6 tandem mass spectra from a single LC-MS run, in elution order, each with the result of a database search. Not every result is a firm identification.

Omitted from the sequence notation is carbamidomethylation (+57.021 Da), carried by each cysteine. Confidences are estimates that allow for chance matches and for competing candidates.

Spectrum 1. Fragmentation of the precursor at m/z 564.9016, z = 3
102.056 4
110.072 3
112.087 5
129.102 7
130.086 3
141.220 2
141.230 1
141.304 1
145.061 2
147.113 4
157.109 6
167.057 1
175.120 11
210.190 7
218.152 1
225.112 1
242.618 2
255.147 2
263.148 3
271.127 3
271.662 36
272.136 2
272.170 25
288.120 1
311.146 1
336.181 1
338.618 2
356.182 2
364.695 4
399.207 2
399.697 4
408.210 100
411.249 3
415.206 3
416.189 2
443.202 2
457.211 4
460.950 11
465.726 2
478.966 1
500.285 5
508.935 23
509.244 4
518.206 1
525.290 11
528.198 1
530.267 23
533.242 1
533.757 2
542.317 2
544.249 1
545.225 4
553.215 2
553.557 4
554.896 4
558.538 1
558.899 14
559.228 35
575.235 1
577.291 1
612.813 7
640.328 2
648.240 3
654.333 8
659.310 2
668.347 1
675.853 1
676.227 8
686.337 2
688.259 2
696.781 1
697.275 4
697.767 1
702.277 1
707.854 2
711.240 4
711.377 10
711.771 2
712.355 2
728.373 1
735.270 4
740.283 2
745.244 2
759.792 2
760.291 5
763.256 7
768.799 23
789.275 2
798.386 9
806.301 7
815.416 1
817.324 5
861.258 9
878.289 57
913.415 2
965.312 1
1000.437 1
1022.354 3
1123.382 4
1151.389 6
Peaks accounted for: -
Peptide: unassigned

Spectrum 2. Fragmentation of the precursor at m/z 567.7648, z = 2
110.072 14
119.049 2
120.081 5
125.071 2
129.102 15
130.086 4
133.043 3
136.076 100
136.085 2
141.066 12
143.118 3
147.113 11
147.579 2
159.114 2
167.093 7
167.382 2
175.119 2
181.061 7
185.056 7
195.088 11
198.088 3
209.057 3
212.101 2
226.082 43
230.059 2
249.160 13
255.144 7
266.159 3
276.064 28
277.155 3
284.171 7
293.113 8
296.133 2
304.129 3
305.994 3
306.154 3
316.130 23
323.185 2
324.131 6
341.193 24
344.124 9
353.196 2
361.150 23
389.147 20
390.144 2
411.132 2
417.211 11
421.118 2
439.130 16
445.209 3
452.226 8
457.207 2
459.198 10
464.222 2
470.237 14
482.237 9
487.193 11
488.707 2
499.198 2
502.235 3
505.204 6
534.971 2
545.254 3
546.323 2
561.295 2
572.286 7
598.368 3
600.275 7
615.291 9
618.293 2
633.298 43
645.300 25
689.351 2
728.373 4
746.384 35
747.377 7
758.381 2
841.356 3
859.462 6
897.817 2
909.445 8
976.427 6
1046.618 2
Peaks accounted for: -
Peptide: unidentified

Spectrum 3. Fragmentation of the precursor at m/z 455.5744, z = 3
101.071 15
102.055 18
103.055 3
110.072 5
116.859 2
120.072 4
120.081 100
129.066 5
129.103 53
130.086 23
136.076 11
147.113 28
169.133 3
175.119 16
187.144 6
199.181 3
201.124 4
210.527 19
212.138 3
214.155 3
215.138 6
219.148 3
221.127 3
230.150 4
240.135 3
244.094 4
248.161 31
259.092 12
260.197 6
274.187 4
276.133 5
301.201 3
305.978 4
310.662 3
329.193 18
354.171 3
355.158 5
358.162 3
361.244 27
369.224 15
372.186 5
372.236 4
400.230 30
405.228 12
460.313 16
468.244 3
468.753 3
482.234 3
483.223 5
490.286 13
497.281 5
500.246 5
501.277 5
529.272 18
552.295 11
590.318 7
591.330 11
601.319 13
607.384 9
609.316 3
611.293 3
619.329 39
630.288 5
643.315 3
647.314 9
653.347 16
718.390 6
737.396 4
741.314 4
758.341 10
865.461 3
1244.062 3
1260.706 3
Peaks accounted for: 101.071: imm(Q) | 102.055: imm(E) | 120.081: imm(F) | 129.103: y1-H2O | 130.086: y1-NH3 | 147.113: y1 | 187.144: int IT-CO | 215.138: int IT | 230.150: y2-H2O | 244.094: b2 | 248.161: y2 | 259.092: int EE | 276.133: int QF | 354.171: b3-H2O | 355.158: b3-NH3 | 358.162: int VEE | 361.244: y3 | 372.186: b3 | 482.234: b4-H2O | 483.223: b4-NH3 | 490.286: y4 | 500.246: b4 | 601.319: y5-H2O | 619.329: y5 | 630.288: b5-NH3 | 647.314: b5 | 718.390: y6 | 865.461: y7
Peptide: NEKQFVEEITK
Confidence: secure
Modifications: none; Intensity explained: 58%; Backbone bonds with an ion: 9 of 10; From protein: Proline--tRNA ligase 2 (proS2, Q18CD7)

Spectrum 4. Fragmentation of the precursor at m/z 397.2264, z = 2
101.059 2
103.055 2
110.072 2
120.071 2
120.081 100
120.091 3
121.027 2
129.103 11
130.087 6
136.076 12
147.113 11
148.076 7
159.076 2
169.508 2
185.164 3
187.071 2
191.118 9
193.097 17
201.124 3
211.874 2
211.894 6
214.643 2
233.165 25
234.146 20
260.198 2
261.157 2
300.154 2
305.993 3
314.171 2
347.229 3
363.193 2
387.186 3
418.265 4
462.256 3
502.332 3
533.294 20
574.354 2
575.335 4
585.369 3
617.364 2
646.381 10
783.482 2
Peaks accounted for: 120.081: imm(F) | 129.103: y1-H2O | 130.087: y1-NH3 | 147.113: y1 | 159.076: int TG | 201.124: y4-NH3 2+ | 233.165: a2 | 261.157: b2 | 387.186: int DITG | 418.265: y4 | 533.294: y5 | 646.381: y6
Peptide: FLDITGK
Confidence: favoured

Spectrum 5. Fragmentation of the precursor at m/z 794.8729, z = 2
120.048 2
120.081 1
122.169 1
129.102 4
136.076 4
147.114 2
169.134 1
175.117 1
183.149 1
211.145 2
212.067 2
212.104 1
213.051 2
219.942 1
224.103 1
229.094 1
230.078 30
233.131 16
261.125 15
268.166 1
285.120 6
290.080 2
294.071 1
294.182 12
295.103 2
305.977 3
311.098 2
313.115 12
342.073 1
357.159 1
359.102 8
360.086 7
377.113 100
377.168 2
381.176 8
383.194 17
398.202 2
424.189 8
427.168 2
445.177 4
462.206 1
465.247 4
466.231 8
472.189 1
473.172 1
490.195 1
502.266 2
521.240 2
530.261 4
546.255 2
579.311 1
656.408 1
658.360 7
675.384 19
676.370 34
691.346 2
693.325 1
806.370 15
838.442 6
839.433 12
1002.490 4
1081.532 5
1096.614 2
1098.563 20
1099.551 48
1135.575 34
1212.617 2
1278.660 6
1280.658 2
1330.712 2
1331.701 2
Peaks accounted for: -
Peptide: not identified

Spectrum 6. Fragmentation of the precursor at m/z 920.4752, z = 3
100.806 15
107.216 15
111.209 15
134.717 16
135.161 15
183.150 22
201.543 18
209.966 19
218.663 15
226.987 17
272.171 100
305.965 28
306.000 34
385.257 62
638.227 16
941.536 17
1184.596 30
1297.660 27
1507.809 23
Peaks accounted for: 272.171: y2 | 385.257: y3 | 1184.596: y10 | 1297.660: y11 | 1507.809: y13
Peptide: FVAESLYEELAPILNDDDNILIPR
Confidence: uncertain

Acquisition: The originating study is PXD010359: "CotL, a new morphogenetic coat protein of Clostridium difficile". Organism: Clostridioides difficile 630. Experimental condition: strain: 630; material: spores; extract: total spore proteins, urea 8 M. Proteins were digested with trypsin. Mass spectrometer Q Exactive HF, fragmentation HCD.